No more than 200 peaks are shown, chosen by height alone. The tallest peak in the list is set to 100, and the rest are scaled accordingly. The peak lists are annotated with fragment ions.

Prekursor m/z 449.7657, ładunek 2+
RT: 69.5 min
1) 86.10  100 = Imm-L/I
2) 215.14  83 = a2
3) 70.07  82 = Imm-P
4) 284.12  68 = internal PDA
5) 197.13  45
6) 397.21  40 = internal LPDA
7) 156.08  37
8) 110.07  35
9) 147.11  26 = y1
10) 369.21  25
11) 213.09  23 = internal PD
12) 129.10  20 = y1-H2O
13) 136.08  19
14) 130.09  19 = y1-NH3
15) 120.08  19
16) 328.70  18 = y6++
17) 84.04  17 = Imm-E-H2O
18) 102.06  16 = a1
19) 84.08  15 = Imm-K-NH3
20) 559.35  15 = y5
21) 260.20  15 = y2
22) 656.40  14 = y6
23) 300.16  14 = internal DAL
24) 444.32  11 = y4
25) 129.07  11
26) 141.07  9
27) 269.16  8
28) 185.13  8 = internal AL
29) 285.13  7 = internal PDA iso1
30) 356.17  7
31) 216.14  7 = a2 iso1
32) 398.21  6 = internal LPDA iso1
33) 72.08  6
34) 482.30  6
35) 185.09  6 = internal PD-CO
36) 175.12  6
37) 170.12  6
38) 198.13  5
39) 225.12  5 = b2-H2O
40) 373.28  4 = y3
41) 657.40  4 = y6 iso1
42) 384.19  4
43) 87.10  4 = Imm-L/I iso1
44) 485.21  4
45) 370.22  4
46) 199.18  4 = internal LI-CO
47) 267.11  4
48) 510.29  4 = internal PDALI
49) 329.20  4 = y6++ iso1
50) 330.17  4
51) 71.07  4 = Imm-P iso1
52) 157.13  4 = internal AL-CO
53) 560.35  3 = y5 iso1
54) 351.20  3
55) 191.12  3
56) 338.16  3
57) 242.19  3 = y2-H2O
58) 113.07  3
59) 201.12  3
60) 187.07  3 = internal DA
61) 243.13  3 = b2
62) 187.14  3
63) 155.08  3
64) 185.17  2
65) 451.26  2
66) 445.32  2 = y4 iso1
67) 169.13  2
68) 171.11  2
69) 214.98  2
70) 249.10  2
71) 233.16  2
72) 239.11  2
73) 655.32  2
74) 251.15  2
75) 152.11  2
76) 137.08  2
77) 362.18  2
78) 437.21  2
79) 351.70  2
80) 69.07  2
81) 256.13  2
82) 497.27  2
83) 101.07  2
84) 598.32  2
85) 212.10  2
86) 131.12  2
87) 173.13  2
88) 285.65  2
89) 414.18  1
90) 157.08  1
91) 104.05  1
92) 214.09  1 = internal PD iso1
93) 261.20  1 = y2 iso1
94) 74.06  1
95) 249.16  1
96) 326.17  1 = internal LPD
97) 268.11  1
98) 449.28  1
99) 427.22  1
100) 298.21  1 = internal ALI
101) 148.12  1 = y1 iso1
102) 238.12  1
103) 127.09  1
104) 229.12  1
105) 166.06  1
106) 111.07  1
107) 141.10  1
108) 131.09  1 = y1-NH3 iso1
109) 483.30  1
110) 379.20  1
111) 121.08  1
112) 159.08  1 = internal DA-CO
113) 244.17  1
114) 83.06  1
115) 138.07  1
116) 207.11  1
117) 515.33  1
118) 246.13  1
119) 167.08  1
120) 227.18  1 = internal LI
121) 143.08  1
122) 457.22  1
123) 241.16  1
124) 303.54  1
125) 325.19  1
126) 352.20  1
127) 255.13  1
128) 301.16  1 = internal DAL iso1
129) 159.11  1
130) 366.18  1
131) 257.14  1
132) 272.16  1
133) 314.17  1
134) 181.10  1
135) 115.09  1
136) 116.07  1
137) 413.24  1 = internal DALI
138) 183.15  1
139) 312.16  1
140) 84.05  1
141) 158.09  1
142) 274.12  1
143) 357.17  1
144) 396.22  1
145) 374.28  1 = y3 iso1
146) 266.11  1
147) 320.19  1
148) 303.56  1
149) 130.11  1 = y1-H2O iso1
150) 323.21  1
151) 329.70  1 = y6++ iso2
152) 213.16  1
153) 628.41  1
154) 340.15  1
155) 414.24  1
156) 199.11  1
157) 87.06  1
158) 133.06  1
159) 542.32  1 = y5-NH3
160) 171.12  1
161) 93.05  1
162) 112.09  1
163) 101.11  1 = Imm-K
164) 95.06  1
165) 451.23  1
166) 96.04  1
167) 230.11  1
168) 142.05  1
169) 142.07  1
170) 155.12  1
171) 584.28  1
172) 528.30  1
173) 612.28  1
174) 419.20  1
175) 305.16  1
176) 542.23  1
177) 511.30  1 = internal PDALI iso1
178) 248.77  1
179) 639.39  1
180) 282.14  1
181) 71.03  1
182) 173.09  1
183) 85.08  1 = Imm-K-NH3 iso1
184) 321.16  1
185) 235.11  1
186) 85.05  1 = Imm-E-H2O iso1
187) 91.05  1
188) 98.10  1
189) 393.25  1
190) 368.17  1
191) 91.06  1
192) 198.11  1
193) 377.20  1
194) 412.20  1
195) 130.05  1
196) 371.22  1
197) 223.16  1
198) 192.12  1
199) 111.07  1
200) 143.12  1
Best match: ELPDALIK (almost certain, 99%)
Chemical formula: C41H71N9O13; Share of listed intensity explained: 63%; Cleavages seen: 6 of 7; Residues whose order the peaks leave open: E1-L2

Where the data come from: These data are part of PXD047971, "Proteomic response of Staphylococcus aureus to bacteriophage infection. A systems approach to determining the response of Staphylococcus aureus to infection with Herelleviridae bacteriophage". Organism(s): Staphylococcus aureus. Experimental condition: strain: SA191REV (sequence type 239); material: cells; medium: LB. The peptides come from proteins digested with trypsin. Mass spectrometer used: Q Exactive HF.